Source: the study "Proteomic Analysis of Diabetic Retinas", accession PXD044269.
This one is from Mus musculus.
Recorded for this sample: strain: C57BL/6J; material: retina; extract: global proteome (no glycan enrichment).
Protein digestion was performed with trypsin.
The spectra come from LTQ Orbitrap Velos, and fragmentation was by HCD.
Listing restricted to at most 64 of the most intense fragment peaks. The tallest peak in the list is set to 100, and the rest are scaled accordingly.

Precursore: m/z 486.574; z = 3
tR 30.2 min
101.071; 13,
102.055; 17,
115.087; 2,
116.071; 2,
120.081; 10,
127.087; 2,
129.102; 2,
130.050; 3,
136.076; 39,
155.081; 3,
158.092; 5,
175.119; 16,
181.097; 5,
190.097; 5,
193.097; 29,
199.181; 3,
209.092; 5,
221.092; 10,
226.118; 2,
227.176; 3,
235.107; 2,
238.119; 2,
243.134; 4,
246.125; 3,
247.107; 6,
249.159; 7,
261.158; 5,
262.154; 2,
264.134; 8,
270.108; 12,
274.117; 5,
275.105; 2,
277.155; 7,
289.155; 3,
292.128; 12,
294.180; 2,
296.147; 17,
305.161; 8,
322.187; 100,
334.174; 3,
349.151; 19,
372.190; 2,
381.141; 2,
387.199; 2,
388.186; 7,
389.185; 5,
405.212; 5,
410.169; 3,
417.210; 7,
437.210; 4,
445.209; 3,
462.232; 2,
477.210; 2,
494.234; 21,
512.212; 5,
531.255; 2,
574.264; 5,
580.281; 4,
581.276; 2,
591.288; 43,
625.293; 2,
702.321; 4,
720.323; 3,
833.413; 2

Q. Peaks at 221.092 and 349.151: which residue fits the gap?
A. It works out to 128.059, which fits glutamine (Q) (residue mass 128.059).

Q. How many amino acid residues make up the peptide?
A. Number of residues: 12.

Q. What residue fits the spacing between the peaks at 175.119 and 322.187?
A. Observed difference: 147.068. Matching residue: phenylalanine (F). Residue mass: 147.068.

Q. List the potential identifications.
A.
  GYQYLLEPGDFR [very strong]

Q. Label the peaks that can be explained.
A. 322.187 [y2]; 591.288 [y5]; 136.076 [immonium Y]; 193.097 [a2]; 494.234 [y4]; 349.151 [b3]; 296.147 [y5(2+)]; 102.055 [immonium E]; 175.119 [y1]; 101.071 [immonium Q]; 292.128 [YQ internal]; 270.108 [PGD internal]; 120.081 [immonium F]; 221.092 [b2]; 305.161 [y2-17]; 264.134 [YQ-28 internal]; 249.159 [YL-28 internal]; 417.210 [y7(2+)]; 277.155 [YL internal]; 158.092 [y1-17]; 405.212 [QYL internal]; 512.212 [b4]; 574.264 [y5-17]; 243.134 [LE internal]; 437.210 [y3]; 702.321 [y6-18]; 199.181 [LL-28 internal]; 720.323 [y6]; 227.176 [LL internal]; 155.081 [PG internal]; 477.210 [y4-17]; 833.413 [y7]; 625.293 [b5]; 127.087 [PG-28 internal]